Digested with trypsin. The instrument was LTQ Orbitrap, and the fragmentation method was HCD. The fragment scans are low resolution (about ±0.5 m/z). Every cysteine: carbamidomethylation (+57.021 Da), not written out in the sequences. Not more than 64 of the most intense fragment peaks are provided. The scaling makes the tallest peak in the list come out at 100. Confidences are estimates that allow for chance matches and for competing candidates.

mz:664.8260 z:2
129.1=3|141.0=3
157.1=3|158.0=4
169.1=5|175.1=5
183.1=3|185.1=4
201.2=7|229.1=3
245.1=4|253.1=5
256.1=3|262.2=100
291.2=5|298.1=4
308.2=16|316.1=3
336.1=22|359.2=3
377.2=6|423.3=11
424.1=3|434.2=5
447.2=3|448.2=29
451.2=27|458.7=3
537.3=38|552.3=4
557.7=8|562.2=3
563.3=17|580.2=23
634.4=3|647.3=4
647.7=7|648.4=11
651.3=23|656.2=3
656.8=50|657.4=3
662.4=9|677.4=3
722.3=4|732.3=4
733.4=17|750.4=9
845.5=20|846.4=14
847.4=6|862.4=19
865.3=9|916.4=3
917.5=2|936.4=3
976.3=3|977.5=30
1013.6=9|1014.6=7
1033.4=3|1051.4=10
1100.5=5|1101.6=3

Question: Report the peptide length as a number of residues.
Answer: The peptide is 13 residues long.

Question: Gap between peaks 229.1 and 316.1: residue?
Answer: A residue mass of 87.0, that of serine (S), matches the observed gap of 87.0.

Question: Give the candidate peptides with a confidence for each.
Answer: EVSPAPATQGESR 99%

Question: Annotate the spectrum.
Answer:
| m/z | ion |
|---|---|
| 157.1 | y1-H2O |
| 175.1 | y1 |
| 201.2 | a2 |
| 229.1 | b2 |
| 245.1 | y2-NH3 |
| 262.2 | y2 |
| 298.1 | b3-H2O |
| 316.1 | b3 |
| 423.3 | y8^2+ |
| 448.2 | y4 |
| 563.3 | b6-H2O |
| 634.4 | b7-H2O |
| 656.8 | precursor-NH3^2+ |
| 677.4 | y6 |
| 845.5 | y8 |
| 916.4 | y9 |
| 917.5 | y9 M+1 |
| 1013.6 | y10 |
| 1014.6 | y10 M+1 |
| 1100.5 | y11 |
| 1101.6 | y11 M+1 |

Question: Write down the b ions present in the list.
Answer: b2 and b3.

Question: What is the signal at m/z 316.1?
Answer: The peak at m/z 316.1 belongs to b3, i.e. the first 3 residues (EVS), charge 1+.

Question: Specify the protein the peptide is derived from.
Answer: PHD and RING finger domain-containing protein 1 (Phrf1, A6H619), residues 1199 to 1211.